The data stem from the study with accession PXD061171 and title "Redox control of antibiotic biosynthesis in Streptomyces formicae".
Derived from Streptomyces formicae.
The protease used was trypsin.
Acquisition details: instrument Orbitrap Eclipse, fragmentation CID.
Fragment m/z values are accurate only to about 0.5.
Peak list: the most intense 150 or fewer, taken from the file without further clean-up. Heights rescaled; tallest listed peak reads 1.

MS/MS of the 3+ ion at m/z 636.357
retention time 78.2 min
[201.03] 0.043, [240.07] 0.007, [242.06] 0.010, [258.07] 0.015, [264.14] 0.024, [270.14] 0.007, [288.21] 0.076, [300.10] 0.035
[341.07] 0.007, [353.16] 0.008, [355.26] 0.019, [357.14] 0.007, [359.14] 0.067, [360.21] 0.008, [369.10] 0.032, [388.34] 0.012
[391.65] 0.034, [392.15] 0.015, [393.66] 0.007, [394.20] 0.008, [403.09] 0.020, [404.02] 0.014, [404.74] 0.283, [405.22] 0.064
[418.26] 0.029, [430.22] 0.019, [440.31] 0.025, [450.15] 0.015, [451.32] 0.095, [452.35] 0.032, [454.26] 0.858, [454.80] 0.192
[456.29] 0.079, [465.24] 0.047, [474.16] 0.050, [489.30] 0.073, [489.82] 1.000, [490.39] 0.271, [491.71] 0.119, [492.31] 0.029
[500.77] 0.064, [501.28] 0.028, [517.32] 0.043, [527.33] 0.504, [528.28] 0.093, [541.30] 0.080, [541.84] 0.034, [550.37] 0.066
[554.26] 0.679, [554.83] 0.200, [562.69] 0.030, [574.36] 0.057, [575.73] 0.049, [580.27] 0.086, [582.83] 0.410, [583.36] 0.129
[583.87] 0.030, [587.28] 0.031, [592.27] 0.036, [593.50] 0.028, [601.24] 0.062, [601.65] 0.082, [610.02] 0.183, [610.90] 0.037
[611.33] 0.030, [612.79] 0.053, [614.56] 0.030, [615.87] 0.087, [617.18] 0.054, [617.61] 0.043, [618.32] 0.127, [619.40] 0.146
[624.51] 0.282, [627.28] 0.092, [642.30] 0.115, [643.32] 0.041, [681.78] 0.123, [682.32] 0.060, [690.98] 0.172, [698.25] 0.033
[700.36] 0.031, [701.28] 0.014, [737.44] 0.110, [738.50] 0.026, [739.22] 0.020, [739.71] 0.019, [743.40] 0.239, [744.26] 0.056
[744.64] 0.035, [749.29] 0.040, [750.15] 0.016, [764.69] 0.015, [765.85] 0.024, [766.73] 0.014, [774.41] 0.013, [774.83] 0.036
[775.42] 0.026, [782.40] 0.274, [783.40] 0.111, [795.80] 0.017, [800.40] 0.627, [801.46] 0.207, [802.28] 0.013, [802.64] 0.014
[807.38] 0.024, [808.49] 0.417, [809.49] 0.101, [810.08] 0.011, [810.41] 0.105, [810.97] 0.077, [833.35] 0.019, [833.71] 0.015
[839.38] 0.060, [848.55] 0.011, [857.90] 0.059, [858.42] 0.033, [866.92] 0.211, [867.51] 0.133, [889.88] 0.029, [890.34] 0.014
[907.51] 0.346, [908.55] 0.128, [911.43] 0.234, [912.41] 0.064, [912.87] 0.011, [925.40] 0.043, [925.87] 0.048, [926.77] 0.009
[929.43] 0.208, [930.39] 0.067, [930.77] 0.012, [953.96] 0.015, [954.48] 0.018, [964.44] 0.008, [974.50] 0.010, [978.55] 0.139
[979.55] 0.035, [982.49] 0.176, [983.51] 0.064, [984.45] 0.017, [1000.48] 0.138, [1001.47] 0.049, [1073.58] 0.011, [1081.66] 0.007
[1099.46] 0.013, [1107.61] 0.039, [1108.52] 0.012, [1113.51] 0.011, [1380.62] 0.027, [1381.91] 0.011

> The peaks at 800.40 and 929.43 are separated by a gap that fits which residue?
With a residue mass of 129.04, glutamate (E) matches the gap of 129.03.

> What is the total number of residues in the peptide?
Number of residues: 16.

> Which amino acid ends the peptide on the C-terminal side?
R, that is, arginine.

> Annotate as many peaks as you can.
y5^2 264.14
y2 288.21
y3 359.14
y3 13C 360.21
b5^2 404.74
b1 418.26
b6^2 454.26
y9^2 465.24
a2 489.30
b7^2 489.82
y10-H2O^2 491.71
y10^2 500.77
b2 517.32
y5 527.33
y5 13C 528.28
y11-H2O^2 541.30
y11^2 550.37
b8^2 554.26
b3 574.36
b9^2 582.83
b10-H2O^2 624.51
y6 642.30
y6 13C 643.32
b11-H2O^2 681.78
b11^2 690.98
b4 737.44
b4 13C 738.50
y7 743.40
y7 13C 744.26
y8-H2O 782.40
y8-H2O 13C 783.40
y8 800.40
y8 13C 801.46
b5 808.49
b5 13C 809.49
b14^2 810.41
b15^2 866.92
b6 907.51
b6 13C 908.55
y9-H2O 911.43
y9 929.43
y9 13C 930.39
b7 978.55
b7 13C 979.55
y10-H2O 982.49
y10-H2O 13C 983.51
y10 1000.48
y10 13C 1001.47
b8 1107.61
b8 13C 1108.52
b11 1380.62

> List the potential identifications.
* [TMTpro]-LVGYAVAEGTDPAALR: 0.99